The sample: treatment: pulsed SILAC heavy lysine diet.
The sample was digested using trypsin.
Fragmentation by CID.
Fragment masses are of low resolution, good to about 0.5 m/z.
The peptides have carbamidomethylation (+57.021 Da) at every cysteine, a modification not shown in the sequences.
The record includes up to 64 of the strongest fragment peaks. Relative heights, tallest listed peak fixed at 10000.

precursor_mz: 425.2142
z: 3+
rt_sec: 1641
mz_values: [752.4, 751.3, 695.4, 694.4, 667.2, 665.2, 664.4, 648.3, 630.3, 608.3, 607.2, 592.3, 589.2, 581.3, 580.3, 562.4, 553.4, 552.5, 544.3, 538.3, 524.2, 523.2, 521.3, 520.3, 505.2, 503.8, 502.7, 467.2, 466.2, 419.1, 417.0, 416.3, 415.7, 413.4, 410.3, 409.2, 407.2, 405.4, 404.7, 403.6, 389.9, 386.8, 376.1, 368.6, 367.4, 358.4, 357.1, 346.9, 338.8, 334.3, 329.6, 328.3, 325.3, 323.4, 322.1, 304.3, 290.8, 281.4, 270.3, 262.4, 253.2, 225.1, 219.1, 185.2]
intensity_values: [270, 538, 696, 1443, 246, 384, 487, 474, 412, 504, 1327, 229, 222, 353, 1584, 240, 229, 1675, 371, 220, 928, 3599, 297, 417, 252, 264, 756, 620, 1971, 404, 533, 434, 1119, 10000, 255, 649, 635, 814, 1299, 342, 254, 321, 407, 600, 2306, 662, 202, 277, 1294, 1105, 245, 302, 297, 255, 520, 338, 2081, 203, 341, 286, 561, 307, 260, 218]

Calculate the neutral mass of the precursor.
The m/z less the proton mass (1.00728), all multiplied by 3, is 1272.621 Da.

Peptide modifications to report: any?
No, none.

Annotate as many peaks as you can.
523.2: y5
290.8: y6²⁺
466.2: y4
580.3: y6
694.4: b6
607.2: b5
404.7: b8²⁺
338.8: b6-H2O²⁺
334.3: y7²⁺
524.2: y5 isotope
502.7: y10²⁺
695.4: b6 isotope
409.2: y3
467.2: y4 isotope
751.3: b7
322.1: y2
608.3: b5 isotope
520.3: b4
581.3: y6 isotope
270.3: b2
752.4: b7 isotope
410.3: y3 isotope
667.2: y7

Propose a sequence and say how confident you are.
1. RISYSSGGGSFR [99%]

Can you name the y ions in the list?
y2, y3, y4, y5, y6, y7 and y10.

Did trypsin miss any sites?
1, located after R1.

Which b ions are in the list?
b2, b4, b5, b6, b7 and b8.

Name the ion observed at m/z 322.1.
The ion y2 accounts for m/z 322.1: the last 2 residues (FR), charge 1+.